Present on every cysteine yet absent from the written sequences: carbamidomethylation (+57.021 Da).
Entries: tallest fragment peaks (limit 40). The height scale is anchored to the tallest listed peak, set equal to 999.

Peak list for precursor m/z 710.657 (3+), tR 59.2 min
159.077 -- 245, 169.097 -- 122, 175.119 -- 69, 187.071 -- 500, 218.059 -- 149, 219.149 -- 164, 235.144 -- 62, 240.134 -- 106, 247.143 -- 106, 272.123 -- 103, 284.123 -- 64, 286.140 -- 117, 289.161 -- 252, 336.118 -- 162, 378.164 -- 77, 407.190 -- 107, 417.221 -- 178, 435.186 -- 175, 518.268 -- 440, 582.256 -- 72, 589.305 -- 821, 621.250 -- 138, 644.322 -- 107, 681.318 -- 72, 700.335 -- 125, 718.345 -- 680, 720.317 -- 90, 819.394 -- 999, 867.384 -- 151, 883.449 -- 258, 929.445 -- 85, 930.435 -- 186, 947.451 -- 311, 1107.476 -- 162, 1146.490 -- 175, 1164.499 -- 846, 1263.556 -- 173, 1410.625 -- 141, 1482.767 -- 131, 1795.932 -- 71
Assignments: 175.12: y1 +R | 289.16: y3 +GG | 417.22: y4 +Q | 518.27: y5 +T | 589.31: y6 +A | 718.35: y7 +E | 819.39: y8 +T | 947.45: y9 +Q | 1107.48: y10 +C | 1164.50: y11 +G | 1263.56: y12 +V | 1410.63: y13 +F | 187.07: b2 +DA | 286.14: b3 +V | 621.25: b6 +GDY | 720.32: b7 +V | 867.38: b8 +F | 700.34: y7-18 | 929.45: y9-18 | 930.44: y9-17 | 1146.49: y11-18 | 159.08: a2 | 218.06: int(GC) | 219.15: int(VF-28) | 247.14: int(VF) | 272.12: int(VGD) | 336.12: int(GDY) | 378.16: int(DYV) | 435.19: int(VGDY)
Possible peptides:
1. DAVGDYVFVGCQTEATQGGR	secure, 99%
Mods: only the fixed ones | Theoretical neutral mass: 2128.9484 Da | Intensity explained: 87% | Cleavages seen: 15 of 19 | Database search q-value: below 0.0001 | From protein: Uncharacterized protein (SMACR_02523, A0A8S8ZLI7) | Protein positions: 726-745 | Taxon: Sordaria macrospora

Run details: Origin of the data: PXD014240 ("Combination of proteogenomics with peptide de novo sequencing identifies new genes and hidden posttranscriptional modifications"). The material is from Sordaria macrospora. The sample: strain: R19027 (wild type); genotype: wild type; genome: PRJNA391581; material: mycelium; time: 7 days; medium: BMM liquid medium; method: trypsin digestion, pH 8. The enzyme used for digestion was trypsin.